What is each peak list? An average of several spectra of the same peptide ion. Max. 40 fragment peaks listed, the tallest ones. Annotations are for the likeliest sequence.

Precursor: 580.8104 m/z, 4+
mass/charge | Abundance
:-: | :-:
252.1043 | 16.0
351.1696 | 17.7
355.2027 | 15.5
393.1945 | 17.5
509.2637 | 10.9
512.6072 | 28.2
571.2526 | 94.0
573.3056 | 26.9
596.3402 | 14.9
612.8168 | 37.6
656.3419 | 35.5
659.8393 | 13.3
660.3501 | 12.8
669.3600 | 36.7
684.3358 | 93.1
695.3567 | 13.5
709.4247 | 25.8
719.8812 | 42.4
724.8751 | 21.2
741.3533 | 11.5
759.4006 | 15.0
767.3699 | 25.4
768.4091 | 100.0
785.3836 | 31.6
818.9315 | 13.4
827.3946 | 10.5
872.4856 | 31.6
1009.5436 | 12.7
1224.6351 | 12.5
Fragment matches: y14(2+) (768.4091), b5 (571.2526), b6 (684.3358), y13(2+) (719.8812), y11(2+) (612.8168), y12(2+) (669.3600), a6 (656.3419), y7 (872.4856), b7 (785.3836), y14(3+) (512.6072), y6 (709.4247), b7-H2O (767.3699), b3 (351.1696), b7(2+) (393.1945), b2 (252.1043), y3 (355.2027), y14-H2O(2+) (759.4006), y5 (596.3402), y15(2+) (818.9315), y12-H2O(2+) (660.3501), y8 (1009.5436), y11 (1224.6351)
Rank 1: HNVYGITPTIGSAHYLLQHAK, probability 99%
Chemical formula: C106H162N30O29
Share of listed intensity explained: 87%
Cleavages seen: 13 of 20
Order not fixed by the main ion series: H1-N2, Y4-G5, G11-A13, L17-Q18, H19-K21

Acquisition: The specimen is from Zea mays. Fragmented using CID.